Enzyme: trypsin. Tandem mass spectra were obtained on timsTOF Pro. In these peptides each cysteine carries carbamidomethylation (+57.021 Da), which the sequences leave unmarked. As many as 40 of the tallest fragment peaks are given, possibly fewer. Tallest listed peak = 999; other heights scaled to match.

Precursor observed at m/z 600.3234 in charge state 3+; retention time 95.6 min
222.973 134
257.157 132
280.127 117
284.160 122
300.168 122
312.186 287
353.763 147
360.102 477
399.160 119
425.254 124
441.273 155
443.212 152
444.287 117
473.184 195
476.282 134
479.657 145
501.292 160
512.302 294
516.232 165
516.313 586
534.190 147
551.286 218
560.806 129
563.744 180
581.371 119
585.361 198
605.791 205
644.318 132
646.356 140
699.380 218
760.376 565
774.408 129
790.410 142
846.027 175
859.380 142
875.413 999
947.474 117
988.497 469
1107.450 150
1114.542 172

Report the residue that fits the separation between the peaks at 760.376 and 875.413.
Peak-to-peak difference 115.037; matches aspartate (D), residue mass 115.027.

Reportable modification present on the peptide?
No reportable modification.

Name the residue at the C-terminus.
R, arginine.

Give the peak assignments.
516.313 is y4 | 760.376 is y6 | 875.413 is y7 | 988.497 is y8 | 551.286 is y9++ | 441.273 is b4 | 512.302 is b5 | 360.102 is internal DDE | 473.184 is internal IDDE

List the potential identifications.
{"EVLVAWLIDDELVER": "99%"}

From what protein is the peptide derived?
Ig-like domain-containing protein (A0A674EKQ8, Salmo trutta), residues 223 to 237.

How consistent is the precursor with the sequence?
Theory gives m/z 600.3244; the error is then -1.6 ppm.

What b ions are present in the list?
b4 and b5.

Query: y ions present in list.
y4, y6, y7, y8 and y9.